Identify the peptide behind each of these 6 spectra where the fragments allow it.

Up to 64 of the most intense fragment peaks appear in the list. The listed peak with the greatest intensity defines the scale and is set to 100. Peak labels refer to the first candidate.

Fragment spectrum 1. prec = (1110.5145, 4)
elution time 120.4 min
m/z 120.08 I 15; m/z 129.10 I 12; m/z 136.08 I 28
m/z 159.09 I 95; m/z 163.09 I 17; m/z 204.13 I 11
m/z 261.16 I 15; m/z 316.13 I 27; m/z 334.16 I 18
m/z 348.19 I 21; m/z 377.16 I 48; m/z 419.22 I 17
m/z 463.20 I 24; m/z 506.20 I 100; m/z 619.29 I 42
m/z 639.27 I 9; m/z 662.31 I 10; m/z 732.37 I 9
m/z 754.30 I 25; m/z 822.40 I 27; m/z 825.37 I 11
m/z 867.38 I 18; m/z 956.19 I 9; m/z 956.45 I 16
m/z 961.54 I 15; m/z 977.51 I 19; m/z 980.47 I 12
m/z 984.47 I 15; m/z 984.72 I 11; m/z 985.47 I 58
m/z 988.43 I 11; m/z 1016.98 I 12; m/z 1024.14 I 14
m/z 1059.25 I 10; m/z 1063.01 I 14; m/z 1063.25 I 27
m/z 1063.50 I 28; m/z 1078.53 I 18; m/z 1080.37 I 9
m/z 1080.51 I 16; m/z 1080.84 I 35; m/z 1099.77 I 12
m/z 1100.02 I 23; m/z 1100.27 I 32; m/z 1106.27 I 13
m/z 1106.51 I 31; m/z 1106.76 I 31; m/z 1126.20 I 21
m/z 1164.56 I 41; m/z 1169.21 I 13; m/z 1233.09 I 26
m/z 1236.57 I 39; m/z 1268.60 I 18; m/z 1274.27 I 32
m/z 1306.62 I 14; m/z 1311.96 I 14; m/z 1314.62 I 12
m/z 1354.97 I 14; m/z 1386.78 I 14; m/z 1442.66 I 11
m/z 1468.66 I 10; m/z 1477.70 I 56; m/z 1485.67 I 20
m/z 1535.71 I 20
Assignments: y(2) = 204.13 | y(3) = 261.16 | y(4) = 348.19 | y(5) = 419.22 | y(7) = 662.31 | y(8) = 825.37 | y(9) = 988.43 | y(12) = 1314.62 | y(17)++ = 977.51 | y(19)++ = 1078.53 | y(21)++ = 1164.56 | y(22)++ = 1233.09 | y(22)+++ = 822.40 | y(27)++ = 1477.70 | y(27)+++ = 985.47 | y(30)+++ = 1080.51 | y(31)+++ = 1126.20 | y(32)+++ = 1169.21 | y(34)+++ = 1236.57 | y(35)+++ = 1274.27 | y(36)+++ = 1311.96 | y(37)+++ = 1354.97 | b(2) = 377.16 | b(3) = 506.20 | b(4) = 619.29 | b(5) = 732.37 | b(12) = 1485.67 | y(1)-H2O = 129.10 | a(1) = 163.09 | precursor-NH3++++ = 1106.27 | int(WE) = 316.13 | Imm-F = 120.08 | Imm-Y = 136.08 | Imm-W = 159.09 | y(30)+++ isotope = 1080.84 | precursor-NH3++++ isotope = 1106.51 | precursor-NH3++++ 2nd isotope = 1106.76
Proposed peptide: [Carbamyl]-FWEIISDEHGIDPTGAYHGDSDLQLERINVYYNEASGGK
Confidence: 85%
Alternatives: something unlisted (prob. 15%)
Elemental formula: C196H284N52O67
Precursor mass error: -2.8 ppm
Explained intensity: 70%
Neutral mass: 4438.029 Da

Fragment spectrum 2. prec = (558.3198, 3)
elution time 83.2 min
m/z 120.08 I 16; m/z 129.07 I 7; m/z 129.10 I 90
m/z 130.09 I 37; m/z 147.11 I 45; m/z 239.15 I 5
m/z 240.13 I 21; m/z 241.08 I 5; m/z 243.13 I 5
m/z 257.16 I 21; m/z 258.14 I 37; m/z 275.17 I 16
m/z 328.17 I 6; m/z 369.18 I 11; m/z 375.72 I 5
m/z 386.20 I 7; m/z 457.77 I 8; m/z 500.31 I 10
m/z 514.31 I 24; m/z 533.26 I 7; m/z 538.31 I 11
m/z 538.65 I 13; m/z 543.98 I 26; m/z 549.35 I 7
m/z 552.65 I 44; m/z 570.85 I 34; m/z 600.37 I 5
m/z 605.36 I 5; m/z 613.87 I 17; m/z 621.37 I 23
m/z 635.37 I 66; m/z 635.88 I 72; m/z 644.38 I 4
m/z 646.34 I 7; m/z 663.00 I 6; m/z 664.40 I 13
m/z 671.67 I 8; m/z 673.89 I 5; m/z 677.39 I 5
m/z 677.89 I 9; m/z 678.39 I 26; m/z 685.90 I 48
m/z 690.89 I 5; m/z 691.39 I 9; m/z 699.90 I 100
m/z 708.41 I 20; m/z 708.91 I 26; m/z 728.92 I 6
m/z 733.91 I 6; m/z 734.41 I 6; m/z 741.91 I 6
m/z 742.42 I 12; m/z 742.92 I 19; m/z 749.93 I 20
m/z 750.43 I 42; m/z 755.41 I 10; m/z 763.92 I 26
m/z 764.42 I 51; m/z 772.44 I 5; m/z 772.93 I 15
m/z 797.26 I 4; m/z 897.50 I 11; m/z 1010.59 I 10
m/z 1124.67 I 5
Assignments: y(1) = 147.11 | y(2) = 275.17 | y(4) = 533.26 | y(5) = 646.34 | b(2) = 328.17 | b(7)++ = 457.77 | b(8)++ = 514.31 | b(9)++ = 570.85 | b(10)++ = 635.37 | b(11)++ = 699.90 | b(12)++ = 763.92 | y(1)-H2O = 129.10 | y(1)-NH3 = 130.09 | y(2)-H2O = 257.16 | y(2)-NH3 = 258.14 | y(3)-H2O = 386.20 | y(11)-H2O++ = 664.40 | b(6)-NH3++ = 375.72 | b(7)-NH3 = 897.50 | b(8)-NH3 = 1010.59 | b(11)-H2O++ = 690.89 | b(11)-NH3++ = 691.39 | b(12)-NH3++ = 755.41 | precursor-NH3+++ = 552.65 | int(IE) = 243.13 | Imm-F = 120.08 | b(10)++ isotope = 635.88
Proposed peptide: [Carbamyl]-QRIVRAFLIEEQK
Confidence: 60%
Alternatives: something unlisted (prob. 40%)
Neutral mass: 1671.938 Da

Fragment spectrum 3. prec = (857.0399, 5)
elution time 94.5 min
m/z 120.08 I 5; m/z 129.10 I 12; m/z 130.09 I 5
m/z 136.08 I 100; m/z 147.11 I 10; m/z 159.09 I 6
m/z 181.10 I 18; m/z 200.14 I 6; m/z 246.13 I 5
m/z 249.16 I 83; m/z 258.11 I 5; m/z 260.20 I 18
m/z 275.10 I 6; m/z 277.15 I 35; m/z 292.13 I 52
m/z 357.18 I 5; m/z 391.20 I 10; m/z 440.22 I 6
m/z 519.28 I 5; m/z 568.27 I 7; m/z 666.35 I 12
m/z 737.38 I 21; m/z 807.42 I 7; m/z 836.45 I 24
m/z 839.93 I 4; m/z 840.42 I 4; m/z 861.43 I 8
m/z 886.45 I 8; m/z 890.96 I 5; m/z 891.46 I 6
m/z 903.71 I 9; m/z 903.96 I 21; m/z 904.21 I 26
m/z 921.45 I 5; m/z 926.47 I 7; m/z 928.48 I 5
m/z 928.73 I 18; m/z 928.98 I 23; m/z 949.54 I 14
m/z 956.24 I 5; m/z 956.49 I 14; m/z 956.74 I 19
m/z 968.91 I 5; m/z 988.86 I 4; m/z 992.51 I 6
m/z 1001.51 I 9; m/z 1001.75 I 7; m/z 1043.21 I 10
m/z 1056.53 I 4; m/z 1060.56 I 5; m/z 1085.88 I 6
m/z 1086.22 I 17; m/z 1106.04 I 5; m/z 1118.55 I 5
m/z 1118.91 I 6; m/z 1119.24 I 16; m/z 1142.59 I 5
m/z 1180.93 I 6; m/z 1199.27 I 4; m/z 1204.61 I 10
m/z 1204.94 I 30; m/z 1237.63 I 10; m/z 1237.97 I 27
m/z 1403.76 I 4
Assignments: y(1) = 147.11 | y(2) = 260.20 | y(5) = 519.28 | y(6) = 666.35 | y(7) = 737.38 | y(8) = 836.45 | y(9) = 949.54 | y(27)+++ = 1085.88 | y(28)+++ = 1118.91 | y(29)+++ = 1142.59 | y(30)+++ = 1180.93 | y(31)+++ = 1204.61 | y(32)+++ = 1237.63 | b(2) = 277.15 | b(3) = 440.22 | b(4) = 568.27 | b(30)+++ = 1204.94 | y(1)-H2O = 129.10 | y(1)-NH3 = 130.09 | a(2) = 249.16 | int(ADA) = 258.11 | int(YQ) = 292.13 | int(ENI) = 357.18 | int(YQV) = 391.20 | Imm-F = 120.08 | Imm-Y = 136.08 | y(27)+++ isotope = 1086.22 | y(28)+++ isotope = 1119.24 | y(32)+++ isotope = 1237.97
Proposed peptide: YIYQVADAVEYC[Carbamidomethyl]HQHHVIHRDIKPENILVAFSGDLK isolated at M+3
Confidence: 80%
Alternatives: YIYQVADAVEYC[Carbamidomethyl]HQHHVIHRDIKPEN[Deamidated]ILVAFSGDLK isolated at M+2 (prob. 10%)
Either deamidation, or the instrument picked a heavier isotope.
Protein: Aurora kinase (LOC113499204, A0A7E5W4E2)
Protein's organism: Trichoplusia ni
Neutral mass: 4280.163 Da (M+3 peak)

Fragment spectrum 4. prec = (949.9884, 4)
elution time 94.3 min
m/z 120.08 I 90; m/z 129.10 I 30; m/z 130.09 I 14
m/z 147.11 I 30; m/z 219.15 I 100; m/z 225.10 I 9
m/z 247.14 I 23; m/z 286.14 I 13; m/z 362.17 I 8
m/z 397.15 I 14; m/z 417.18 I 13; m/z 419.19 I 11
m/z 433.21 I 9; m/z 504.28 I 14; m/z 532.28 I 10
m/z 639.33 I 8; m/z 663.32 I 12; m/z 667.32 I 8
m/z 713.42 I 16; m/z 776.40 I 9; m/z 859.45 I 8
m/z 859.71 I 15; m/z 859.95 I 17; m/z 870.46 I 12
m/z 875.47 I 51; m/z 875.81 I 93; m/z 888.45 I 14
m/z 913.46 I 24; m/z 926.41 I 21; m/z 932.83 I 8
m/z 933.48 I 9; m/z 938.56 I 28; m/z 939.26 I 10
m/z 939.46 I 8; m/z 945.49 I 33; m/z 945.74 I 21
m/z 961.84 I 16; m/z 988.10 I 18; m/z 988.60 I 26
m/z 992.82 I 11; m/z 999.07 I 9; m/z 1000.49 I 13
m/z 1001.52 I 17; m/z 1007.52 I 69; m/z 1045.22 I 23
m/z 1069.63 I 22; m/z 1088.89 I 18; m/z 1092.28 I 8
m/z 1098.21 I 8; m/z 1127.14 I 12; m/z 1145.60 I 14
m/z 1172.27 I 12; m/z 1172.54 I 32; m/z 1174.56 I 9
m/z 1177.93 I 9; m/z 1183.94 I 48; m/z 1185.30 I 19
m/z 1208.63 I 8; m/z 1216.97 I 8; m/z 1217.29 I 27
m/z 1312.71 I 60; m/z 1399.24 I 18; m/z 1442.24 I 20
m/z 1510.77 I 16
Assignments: y(1) = 147.11 | y(17)++ = 938.56 | y(18)++ = 988.10 | y(19)++ = 1069.63 | y(19)+++ = 713.42 | y(20)++ = 1127.14 | y(23)++ = 1312.71 | y(23)+++ = 875.47 | y(25)+++ = 932.83 | y(26)++ = 1442.24 | y(26)+++ = 961.84 | y(27)++ = 1510.77 | y(27)+++ = 1007.52 | y(28)+++ = 1045.22 | y(29)+++ = 1088.89 | y(31)+++ = 1145.60 | y(31)++++ = 859.45 | y(32)+++ = 1183.94 | y(33)+++ = 1216.97 | b(2) = 247.14 | b(3) = 362.17 | b(4) = 419.19 | b(5) = 532.28 | b(6) = 663.32 | b(7) = 776.40 | b(8) = 913.46 | b(9) = 1000.49 | b(11) = 1172.54 | b(33)+++ = 1217.29 | y(1)-H2O = 129.10 | y(1)-NH3 = 130.09 | a(2) = 219.15 | a(5) = 504.28 | precursor-NH3++++ = 945.49 | int(HS) = 225.10 | int(DGL) = 286.14 | int(HSGD) = 397.15 | int(DGLM) = 417.18 | Imm-F = 120.08 | y(31)++++ isotope = 859.71 | y(31)++++ 2nd isotope = 859.95 | y(23)+++ isotope = 875.81 | precursor-NH3++++ isotope = 945.74 | y(18)++ isotope = 988.60
Proposed peptide: FVDGLMIHSGDPC[Carbamidomethyl]NDYVNTATRHVLLRQGVLGIK isolated at M+1
Confidence: 90%
Elemental formula: C166H267N49O49S2
Explained intensity: 84%
Neutral mass: 3795.924 Da (M+1 peak)

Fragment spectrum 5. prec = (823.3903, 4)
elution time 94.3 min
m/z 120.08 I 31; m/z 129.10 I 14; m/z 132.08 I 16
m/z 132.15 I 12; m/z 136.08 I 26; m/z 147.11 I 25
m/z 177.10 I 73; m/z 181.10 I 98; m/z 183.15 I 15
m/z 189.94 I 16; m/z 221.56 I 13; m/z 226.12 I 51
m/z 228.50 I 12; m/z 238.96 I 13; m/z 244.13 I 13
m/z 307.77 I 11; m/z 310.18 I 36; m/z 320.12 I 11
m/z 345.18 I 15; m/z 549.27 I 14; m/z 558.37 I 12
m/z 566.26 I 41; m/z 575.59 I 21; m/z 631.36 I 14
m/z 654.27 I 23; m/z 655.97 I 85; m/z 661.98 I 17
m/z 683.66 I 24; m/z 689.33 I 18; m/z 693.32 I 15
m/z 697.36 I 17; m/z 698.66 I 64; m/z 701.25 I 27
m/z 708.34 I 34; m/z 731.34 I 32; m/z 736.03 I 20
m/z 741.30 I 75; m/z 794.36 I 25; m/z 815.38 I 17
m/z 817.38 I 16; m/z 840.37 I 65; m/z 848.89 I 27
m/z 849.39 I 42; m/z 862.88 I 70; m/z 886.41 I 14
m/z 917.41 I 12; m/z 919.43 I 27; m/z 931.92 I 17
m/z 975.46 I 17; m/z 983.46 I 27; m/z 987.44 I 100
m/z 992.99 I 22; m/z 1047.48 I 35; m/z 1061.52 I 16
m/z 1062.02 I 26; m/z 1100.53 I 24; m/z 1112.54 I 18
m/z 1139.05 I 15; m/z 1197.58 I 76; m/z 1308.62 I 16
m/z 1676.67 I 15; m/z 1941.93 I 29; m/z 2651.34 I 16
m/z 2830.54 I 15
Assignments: y(1) = 147.11 | y(2) = 310.18 | y(6) = 654.27 | y(7) = 741.30 | y(8) = 840.37 | y(9) = 987.44 | y(10) = 1100.53 | y(11) = 1197.58 | b(2) = 320.12 | b(5) = 701.25 | b(13)++ = 794.36 | b(14)++ = 862.88 | b(14)+++ = 575.59 | b(15)++ = 919.43 | b(16)++ = 983.46 | b(16)+++ = 655.97 | b(17)++ = 1047.48 | b(17)+++ = 698.66 | y(1)-H2O = 129.10 | y(12)-NH3 = 1308.62 | int(QP) = 226.12 | int(VSG) = 244.13 | Imm-F = 120.08 | Imm-Y = 136.08
Proposed peptide: FD[Carbamidomethyl]EHDGPVRGIC[Carbamidomethyl]FHIQQPLFVSGGDDYK
Confidence: 25%
Alternatives: [Carbamidomethyl]-FDEHDGPVRGIC[Carbamidomethyl]FHIQQPLFVSGGDDYK (prob. 25%); FDEH[Carbamidomethyl]DGPVRGIC[Carbamidomethyl]FHIQQPLFVSGGDDYK (prob. 5%); something unlisted (prob. 45%)
The doubt is over which residue is modified.
Neutral mass: 3289.532 Da

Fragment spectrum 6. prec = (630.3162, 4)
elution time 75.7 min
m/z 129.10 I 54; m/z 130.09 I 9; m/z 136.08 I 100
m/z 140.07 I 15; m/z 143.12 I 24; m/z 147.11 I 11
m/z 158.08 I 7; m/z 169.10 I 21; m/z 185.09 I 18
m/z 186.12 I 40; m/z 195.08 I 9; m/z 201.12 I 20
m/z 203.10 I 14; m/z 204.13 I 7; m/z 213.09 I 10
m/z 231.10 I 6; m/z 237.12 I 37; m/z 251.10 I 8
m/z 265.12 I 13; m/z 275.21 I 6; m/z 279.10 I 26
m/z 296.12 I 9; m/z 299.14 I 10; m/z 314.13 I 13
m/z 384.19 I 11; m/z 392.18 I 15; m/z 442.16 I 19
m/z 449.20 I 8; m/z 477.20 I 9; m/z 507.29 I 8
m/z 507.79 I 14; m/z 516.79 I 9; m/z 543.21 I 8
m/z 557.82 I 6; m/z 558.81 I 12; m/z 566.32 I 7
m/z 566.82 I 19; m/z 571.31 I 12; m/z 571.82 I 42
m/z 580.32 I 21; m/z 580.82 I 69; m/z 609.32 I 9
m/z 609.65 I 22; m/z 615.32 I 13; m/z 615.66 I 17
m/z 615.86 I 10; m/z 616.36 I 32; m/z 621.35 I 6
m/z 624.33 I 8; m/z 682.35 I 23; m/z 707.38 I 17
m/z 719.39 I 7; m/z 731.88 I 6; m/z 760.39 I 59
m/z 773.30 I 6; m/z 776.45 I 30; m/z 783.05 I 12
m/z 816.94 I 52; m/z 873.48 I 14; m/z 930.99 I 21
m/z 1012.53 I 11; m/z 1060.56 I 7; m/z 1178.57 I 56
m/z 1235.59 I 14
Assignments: y(1) = 147.11 | y(2) = 275.21 | y(6) = 719.39 | y(10) = 1178.57 | y(11)++ = 682.35 | y(12)++ = 731.88 | y(13)++ = 760.39 | y(14)++ = 816.94 | y(15)++ = 873.48 | y(16)++ = 930.99 | y(17)++ = 1012.53 | b(2) = 231.10 | b(6) = 773.30 | y(1)-H2O = 129.10 | y(1)-NH3 = 130.09 | b(2)-H2O = 213.09 | b(3)-H2O = 314.13 | b(4)-H2O = 477.20 | a(2) = 203.10 | int(YDI) = 392.18 | int(YYD) = 442.16 | int(TYYD) = 543.21 | Imm-Y = 136.08
Proposed peptide: ETTYYDILGVK[Carbamidomethyl]PTC[Carbamidomethyl]TSDELKK
Confidence: 70%
Alternatives: something unlisted (prob. 30%)
Neutral mass: 2517.236 Da

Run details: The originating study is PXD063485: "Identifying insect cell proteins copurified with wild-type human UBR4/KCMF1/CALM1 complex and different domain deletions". Sample origin: Trichoplusia ni. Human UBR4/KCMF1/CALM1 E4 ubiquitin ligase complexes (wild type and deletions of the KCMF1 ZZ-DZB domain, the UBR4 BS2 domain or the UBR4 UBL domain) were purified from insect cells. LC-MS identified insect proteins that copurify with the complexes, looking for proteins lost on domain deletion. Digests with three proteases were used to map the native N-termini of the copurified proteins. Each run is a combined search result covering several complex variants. Recorded for this sample: strain: High Five cells; material: purified recombinant human UBR4/KCMF1/CALM1 complex with copurified insect proteins; extract: HisTrap affinity and size-exclusion purification. Proteins were proteolysed with trypsin. Instrument: Orbitrap Exploris 480 (fragmentation by HCD).